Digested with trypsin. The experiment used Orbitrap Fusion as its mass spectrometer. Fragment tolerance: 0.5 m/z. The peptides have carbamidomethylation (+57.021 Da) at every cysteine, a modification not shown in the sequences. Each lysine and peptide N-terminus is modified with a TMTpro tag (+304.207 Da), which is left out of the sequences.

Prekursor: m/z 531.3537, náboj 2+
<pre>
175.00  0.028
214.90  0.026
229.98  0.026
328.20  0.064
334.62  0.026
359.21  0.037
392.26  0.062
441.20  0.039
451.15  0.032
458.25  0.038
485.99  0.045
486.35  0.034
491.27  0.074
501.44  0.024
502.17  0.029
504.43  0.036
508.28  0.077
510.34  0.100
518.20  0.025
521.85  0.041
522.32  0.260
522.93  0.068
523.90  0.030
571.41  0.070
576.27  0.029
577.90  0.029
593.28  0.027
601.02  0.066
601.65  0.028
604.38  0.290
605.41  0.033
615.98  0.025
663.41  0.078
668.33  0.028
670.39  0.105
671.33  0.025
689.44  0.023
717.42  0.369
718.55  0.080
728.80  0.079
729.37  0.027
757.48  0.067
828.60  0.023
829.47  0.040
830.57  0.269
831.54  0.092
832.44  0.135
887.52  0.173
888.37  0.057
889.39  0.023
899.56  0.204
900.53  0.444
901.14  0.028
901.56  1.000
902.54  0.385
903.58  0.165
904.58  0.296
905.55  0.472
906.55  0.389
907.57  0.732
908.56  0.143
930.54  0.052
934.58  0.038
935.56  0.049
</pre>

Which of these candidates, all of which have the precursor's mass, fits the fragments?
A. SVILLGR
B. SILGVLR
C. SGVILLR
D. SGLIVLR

SVILLGR, labeled A.

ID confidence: confident, 99%
Ions assigned:
* 175.00 = y1+
* 328.20 = y3-NH3+
* 392.26 = b1+
* 441.20 = y4-NH3+
* 458.25 = y4+
* 491.27 = b2+
* 522.32 = prec-H2O++
* 571.41 = y5+
* 576.27 = a3+
* 604.38 = b3+
* 605.41 = b3+ isotope
* 670.39 = y6+
* 671.33 = y6+ isotope
* 689.44 = a4+
* 717.42 = b4+
* 718.55 = b4+ isotope
* 830.57 = b5+
* 831.54 = b5+ isotope
* 887.52 = b6+
* 888.37 = b6+ isotope